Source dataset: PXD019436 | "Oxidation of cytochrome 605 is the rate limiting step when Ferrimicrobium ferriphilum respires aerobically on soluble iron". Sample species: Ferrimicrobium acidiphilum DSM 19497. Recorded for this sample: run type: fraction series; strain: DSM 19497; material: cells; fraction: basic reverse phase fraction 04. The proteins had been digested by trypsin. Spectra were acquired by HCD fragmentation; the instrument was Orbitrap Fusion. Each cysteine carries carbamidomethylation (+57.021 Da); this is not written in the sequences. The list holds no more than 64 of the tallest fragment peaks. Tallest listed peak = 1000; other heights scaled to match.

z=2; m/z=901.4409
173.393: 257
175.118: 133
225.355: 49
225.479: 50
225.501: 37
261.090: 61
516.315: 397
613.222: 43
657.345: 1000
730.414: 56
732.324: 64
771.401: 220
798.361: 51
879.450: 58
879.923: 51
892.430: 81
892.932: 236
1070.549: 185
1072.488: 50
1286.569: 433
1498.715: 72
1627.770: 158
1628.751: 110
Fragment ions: y(1) +R 175.12, y(4) +IVE 516.32, y(6) +VD 730.41, y(9) +PNE 1070.55, y(11)++ +SR 657.35, y(13)++ +ID 771.40, b(2) +ME 261.09, b(6) 732.32, b(9) +PNE 1072.49, b(11) +VD 1286.57, b(13) +IV 1498.72, b(14) +E 1627.77, p-H2O++ 892.43, p-NH3++ 892.93
Sequence: MEIDSRPNEVDIVER [99%]
Modified residues: none | Backbone bonds with an ion: 7 of 14 | Protein's organism: Ferrimicrobium acidiphilum | Neutral mass: 1800.867 Da | Residues whose order the peaks leave open: M1-E2, I3-D4, S5-R6, P7-E9, V10-D11, I12-V13